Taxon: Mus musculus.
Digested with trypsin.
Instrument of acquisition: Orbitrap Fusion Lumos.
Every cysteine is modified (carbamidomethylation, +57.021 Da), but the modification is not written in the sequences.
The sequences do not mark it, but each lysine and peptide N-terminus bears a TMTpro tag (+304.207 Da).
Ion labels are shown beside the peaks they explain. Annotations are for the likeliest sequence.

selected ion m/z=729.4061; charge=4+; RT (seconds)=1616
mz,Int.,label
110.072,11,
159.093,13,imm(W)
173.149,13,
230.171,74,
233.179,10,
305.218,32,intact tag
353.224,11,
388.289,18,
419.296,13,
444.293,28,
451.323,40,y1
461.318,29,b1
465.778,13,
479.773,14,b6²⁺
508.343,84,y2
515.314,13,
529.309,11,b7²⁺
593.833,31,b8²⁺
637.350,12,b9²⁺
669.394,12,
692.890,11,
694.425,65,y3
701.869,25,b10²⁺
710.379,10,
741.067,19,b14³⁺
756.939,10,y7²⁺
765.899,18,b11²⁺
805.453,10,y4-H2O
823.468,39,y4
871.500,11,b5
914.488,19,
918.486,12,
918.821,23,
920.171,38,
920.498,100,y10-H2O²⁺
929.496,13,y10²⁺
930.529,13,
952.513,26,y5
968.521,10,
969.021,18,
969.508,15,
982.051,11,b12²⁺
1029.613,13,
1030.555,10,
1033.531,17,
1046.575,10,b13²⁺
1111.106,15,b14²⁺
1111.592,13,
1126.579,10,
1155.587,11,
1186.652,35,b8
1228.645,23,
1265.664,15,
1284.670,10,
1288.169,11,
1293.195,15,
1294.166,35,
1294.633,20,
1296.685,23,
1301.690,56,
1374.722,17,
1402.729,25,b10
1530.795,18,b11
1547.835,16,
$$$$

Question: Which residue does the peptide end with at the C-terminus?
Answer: Lysine, written K.

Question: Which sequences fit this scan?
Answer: RPQANSVESEQKEEWGK, near certain, 99%

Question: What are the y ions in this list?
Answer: y1, y2, y3, y4, y5, y7 and y10.

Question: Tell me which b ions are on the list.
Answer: b1, b5, b6, b7, b8, b9, b10, b11, b12, b13 and b14.

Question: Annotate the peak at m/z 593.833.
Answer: The ion observed at m/z 593.833 is b8²⁺. It represents the first 8 residues (RPQANSVE), charge 2+.